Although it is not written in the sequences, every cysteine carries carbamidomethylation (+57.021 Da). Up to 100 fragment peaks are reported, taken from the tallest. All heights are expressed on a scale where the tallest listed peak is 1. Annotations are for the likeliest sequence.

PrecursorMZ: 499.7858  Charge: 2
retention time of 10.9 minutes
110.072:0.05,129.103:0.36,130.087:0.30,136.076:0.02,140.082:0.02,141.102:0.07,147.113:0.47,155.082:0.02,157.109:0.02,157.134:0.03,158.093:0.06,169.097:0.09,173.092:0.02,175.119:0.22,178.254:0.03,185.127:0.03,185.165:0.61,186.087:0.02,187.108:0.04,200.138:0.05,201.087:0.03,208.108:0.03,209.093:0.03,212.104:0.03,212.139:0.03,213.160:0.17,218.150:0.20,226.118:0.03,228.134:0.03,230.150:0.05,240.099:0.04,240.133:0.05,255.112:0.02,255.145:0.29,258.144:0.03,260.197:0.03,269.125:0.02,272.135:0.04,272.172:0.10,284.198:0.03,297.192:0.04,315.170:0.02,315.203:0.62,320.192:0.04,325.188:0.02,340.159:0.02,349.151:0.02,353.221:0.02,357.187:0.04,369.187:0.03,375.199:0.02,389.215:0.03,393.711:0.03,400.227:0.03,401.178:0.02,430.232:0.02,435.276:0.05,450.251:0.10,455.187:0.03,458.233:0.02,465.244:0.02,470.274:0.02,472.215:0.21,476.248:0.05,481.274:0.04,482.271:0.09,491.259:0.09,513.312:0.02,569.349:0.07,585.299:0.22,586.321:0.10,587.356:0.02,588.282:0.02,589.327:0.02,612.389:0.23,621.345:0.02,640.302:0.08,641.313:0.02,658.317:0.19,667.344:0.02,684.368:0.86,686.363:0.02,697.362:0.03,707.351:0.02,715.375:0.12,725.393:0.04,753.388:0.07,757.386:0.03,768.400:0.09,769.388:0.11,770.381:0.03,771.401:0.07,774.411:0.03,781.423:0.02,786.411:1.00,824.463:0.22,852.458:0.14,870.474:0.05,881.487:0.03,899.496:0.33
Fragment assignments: 147.113 is y1 +K | 218.150 is y2 +A | 315.203 is y3 +P | 430.232 is y4 +D | 715.375 is y6 +ER | 786.411 is y7 +A | 393.711 is y7++ | 899.496 is y8 +L | 450.251 is y8++ | 213.160 is b2 +VL | 284.198 is b3 +A | 684.368 is b6 +ERD | 781.423 is b7 +P | 852.458 is b8 +A | 129.103 is y1-H2O | 130.087 is y1-NH3 | 200.138 is y2-H2O | 297.192 is y3-H2O | 697.362 is y6-H2O | 768.400 is y7-H2O | 769.388 is y7-NH3 | 881.487 is y8-H2O | 667.344 is b6-NH3 | 185.165 is a2 | 824.463 is a8 | 141.102 is internal-PA-CO | 157.134 is internal-LA-CO | 169.097 is internal-PA | 173.092 is internal-AE-CO | 185.127 is internal-LA | 201.087 is internal-AE | 272.135 is internal-RD | 357.187 is internal-AER | 369.187 is internal-RDP | 401.178 is internal-ERD | 470.274 is internal-LAER | 472.215 is internal-AERD
Hits:
1) VLAERDPAK	0.99
Mods: none
Elemental formula: C43H75N13O14
Calculated mass: 997.5556 Da
Error: +1.4 ppm
Observed mass: 997.557 Da
Order not fixed by the main ion series: E4-R5
Further peaks fit a co-eluting peptide: QPANLSGGQK, 2+, precursor 500.27. Ions: 226.118 is b2 | 389.215 is y4 | 476.248 is y5 | 589.327 is y6 | 774.411 is y8

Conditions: Sample: Moorella thermoacetica ATCC 39073. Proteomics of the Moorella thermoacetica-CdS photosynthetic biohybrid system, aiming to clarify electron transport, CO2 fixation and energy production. The sample: strain: ATCC 39073. Proteins were subjected to digestion with trypsin. MS instrument: Orbitrap Fusion Lumos | fragmentation: HCD.